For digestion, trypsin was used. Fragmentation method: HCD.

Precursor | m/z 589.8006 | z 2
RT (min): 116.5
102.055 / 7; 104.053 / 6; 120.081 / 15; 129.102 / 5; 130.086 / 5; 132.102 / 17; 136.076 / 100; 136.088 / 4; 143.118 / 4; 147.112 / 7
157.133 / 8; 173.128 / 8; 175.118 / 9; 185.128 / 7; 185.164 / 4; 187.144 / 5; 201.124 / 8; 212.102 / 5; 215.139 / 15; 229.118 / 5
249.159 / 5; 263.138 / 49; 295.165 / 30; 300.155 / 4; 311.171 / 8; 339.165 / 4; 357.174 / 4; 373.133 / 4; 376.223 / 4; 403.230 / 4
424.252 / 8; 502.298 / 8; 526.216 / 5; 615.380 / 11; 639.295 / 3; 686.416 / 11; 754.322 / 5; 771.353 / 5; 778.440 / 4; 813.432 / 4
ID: VEENLEGLYL - 90%
Modified residues: none
Theoretical neutral mass: 1177.5867 Da
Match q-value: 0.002
Protein match: 26S proteasome regulatory subunit 4 homolog (RPT2, A0A1D8PIV7)
Measured neutral mass: 1177.587 Da
Fragment annotation:
ion	m/z
y1+	132.102
y2+	295.165
b2+	229.118
b7+	771.353
b7-NH3+	754.322
a2+	201.124
internal-LEG	300.155
internal-ENL-H2O	339.165
internal-ENL	357.174
internal-EEN	373.133
Imm-E	102.055
Imm-Y	136.076